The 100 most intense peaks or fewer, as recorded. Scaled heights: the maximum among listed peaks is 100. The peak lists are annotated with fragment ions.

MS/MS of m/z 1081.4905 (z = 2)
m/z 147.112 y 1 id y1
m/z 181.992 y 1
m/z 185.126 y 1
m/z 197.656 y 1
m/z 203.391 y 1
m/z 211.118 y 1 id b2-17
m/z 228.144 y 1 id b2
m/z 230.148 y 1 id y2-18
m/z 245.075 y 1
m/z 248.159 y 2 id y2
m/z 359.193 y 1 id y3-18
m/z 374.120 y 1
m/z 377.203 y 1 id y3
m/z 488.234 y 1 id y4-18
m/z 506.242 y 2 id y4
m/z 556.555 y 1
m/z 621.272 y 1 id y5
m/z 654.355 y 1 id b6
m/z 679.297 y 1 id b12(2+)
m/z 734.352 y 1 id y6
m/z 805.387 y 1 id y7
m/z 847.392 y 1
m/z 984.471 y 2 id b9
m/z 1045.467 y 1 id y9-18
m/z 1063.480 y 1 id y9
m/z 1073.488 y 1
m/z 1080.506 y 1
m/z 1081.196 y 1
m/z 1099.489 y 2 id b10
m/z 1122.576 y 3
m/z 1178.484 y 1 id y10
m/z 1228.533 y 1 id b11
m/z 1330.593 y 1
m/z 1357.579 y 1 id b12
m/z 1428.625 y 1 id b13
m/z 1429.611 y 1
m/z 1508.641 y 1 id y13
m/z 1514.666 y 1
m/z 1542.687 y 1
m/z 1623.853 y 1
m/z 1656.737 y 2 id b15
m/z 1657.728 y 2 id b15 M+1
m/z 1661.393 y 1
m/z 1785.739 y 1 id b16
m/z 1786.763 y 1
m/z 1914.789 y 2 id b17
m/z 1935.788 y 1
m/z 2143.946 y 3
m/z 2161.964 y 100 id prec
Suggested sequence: ARPETVTNDDEEALDEETK [probable, 90%]
Mods: none; Chemical formula: C87H140N24O40; Monoisotopic mass: 2160.9659 Da; Bond coverage: 12 of 18; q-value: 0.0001; Measured neutral mass: 2160.966 Da; Specificity: one end was not made by the enzyme; Order not shown by the fragments: A1-R2, P3-V6, T7-D9

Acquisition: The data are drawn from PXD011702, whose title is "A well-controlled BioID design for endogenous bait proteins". The sample under study is from Homo sapiens. Recorded for this sample: strain: HCT116; material: cells; treatment: doxorubicin and biotin; dose: doxorubicin 1 µM; biotin 50 µM; time: 24 h; medium: McCoy's 5A with dialyzed FBS; extract: streptavidin enrichment of biotinylated proteins. Digestion of the proteins employed trypsin. Instrument: Q Exactive. Processing: isotope clusters collapsed and converted to charge 1; other peaks left as measured.